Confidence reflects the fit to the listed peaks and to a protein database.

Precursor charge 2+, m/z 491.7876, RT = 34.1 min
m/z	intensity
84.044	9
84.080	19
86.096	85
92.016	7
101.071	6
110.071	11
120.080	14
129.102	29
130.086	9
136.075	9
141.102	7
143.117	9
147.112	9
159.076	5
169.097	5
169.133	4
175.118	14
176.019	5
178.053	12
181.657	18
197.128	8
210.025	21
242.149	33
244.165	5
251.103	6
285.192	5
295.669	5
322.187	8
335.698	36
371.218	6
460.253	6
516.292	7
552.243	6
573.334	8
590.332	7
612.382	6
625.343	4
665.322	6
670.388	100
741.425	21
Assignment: AGLAPLE(+57.02)VR (prob. 75%)
Observed mass: 981.561 Da
Labelled peaks:
86.096 imm(L/I)
101.071 a2
141.102 internal AP-CO
169.097 internal AP
175.118 y1
242.149 b3
335.698 y5 2+
371.218 y6 2+
460.253 y3
573.334 y4
670.388 y5
741.425 y6

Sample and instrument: Source organism: Mus musculus. Sample conditions: material: keratinocytes; genotype: Cre-inducible TurboID-MAP3K1 transgenic. Protease for the digest: trypsin. For these measurements the instrument was Orbitrap Eclipse and fragmentation was done by HCD.